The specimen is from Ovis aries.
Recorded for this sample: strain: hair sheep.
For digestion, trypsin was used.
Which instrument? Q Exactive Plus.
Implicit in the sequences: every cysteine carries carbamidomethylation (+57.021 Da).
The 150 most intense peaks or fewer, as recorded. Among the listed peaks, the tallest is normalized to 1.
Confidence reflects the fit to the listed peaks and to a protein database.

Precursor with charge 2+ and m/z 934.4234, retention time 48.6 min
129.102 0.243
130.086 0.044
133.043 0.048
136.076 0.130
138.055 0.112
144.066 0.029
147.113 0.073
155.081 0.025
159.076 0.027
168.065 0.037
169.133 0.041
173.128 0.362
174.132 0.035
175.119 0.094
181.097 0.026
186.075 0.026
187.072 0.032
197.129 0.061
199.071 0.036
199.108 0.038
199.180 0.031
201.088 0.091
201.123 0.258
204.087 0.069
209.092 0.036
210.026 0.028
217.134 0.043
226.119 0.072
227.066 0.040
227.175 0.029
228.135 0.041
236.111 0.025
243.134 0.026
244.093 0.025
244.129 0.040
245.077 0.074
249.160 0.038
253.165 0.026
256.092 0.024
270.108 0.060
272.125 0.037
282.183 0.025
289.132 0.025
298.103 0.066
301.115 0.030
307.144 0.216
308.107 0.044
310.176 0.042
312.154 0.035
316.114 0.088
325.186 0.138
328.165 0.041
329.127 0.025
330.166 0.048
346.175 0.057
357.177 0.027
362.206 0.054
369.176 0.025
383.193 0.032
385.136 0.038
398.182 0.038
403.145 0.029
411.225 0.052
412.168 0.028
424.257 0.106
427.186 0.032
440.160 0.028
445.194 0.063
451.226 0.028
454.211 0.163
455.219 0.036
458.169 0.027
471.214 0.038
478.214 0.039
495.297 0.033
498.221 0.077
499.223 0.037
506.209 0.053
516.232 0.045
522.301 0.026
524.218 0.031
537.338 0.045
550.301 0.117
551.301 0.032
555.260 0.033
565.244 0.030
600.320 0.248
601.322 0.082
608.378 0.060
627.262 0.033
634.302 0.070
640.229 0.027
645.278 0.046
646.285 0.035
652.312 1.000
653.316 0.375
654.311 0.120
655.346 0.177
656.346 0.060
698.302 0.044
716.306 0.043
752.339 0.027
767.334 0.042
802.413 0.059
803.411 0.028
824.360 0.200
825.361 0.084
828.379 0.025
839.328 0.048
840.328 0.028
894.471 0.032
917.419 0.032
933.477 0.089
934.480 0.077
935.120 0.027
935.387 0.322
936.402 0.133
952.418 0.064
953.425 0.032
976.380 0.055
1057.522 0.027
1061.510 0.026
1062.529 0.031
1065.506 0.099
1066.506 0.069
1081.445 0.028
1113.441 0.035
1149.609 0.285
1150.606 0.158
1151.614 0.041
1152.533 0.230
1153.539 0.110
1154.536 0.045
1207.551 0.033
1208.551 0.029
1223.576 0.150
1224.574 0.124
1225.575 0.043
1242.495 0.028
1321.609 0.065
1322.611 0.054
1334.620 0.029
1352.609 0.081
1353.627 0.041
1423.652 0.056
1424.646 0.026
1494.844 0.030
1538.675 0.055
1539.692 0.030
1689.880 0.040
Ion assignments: 129.102 (y1-H2O), 130.086 (y1-NH3), 133.043 (immonium C(cam)), 147.113 (y1), 159.076 (int(AS)), 173.128 (a2), 174.132 (a2 M+1), 181.097 (int(PT-H2O)), 187.072 (int(DA)), 199.108 (int(PT)), 201.088 (int(AE)), 201.123 (b2), 227.066 (int(ED-H2O)), 243.134 (int(LE)), 245.077 (int(ED)), 270.108 (int(GDP)), 272.125 (int(AEA)), 289.132 (y2-H2O), 298.103 (int(EDA-H2O)), 301.115 (int(QGD)), 307.144 (y2), 308.107 (int(FC)), 312.154 (b3-H2O), 316.114 (int(EDA)), 328.165 (int(PTF-H2O)), 330.166 (b3), 346.175 (int(PTF)), 427.186 (b4-H2O), 445.194 (b4), 454.211 (y3), 498.221 (b5-H2O), 499.223 (b5-H2O M+1), 506.209 (int(PTFC)), 516.232 (b5), 555.260 (y4), 627.262 (b6-H2O), 634.302 (y5-H2O), 645.278 (b6), 646.285 (b6 M+1), 652.312 (y5), 653.316 (y5 M+1), 698.302 (b7-H2O), 716.306 (b7), 767.334 (y6), 824.360 (y7), 825.361 (y7 M+1), 952.418 (y8), 953.425 (y8 M+1), 1065.506 (y9), 1066.506 (y9 M+1), 1152.533 (y10), 1153.539 (y10 M+1), 1154.536 (y10 M+2), 1223.576 (y11), 1224.574 (y11 M+1), 1225.575 (y11 M+2), 1352.609 (y12), 1423.652 (y13), 1424.646 (y13 M+1), 1538.675 (y14)
Proposed peptide: SLEDAEASLQGDPTFCK
Match probability: 0.99
Other possibilities: -
PTMs: only the fixed ones
Elemental formula: C78H122N20O31S
Matched intensity: 54%
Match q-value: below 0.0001
Observed mass: 1866.832 Da
Order taken from the database: S1-L2